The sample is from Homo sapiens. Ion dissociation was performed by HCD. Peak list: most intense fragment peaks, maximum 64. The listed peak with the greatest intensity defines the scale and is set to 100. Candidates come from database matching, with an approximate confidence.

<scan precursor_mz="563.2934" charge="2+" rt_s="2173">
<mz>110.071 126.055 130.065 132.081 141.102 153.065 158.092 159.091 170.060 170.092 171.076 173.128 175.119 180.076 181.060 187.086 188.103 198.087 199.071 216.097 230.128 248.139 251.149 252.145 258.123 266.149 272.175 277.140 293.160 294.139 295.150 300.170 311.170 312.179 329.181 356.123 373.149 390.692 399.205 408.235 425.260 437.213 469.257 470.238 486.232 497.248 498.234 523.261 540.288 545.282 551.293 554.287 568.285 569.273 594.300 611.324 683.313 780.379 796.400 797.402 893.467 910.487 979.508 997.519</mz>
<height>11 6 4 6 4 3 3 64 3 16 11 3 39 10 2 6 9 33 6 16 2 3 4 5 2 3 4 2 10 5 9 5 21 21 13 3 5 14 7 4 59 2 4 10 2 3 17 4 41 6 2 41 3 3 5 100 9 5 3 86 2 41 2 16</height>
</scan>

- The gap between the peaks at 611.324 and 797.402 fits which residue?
  Observed difference: 186.078. Matching residue: tryptophan (W). Residue mass: 186.079.

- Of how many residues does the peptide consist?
  9 residues.

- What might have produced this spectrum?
  QSLWADIHR [almost certain, 99%]

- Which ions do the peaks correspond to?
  [(175.119, "y1 +R"), (312.179, "y2 +H"), (425.260, "y3 +I"), (540.288, "y4 +D"), (611.324, "y5 +A"), (797.402, "y6 +W"), (399.205, "y6²⁺"), (910.487, "y7 +L"), (997.519, "y8 +S"), (216.097, "b2 +QS"), (329.181, "b3 +L"), (158.092, "y1-NH3"), (295.150, "y2-NH3"), (408.235, "y3-NH3"), (523.261, "y4-NH3"), (594.300, "y5-NH3"), (780.379, "y6-NH3"), (390.692, "y6-NH3²⁺"), (893.467, "y7-NH3"), (979.508, "y8-H2O"), (198.087, "b2-H2O"), (199.071, "b2-NH3"), (311.170, "b3-H2O"), (497.248, "b4-H2O"), (498.234, "b4-NH3"), (568.285, "b5-H2O"), (569.273, "b5-NH3"), (683.313, "b6-H2O"), (796.400, "b7-H2O"), (188.103, "a2"), (554.287, "precursor-H2O²⁺"), (230.128, "WA-CO internal"), (251.149, "IH internal"), (258.123, "WA internal"), (272.175, "LW-CO internal"), (300.170, "LW internal"), (373.149, "WAD internal"), (437.213, "ADIH internal"), (486.232, "LWAD internal"), (110.071, "imm H"), (159.091, "imm W")]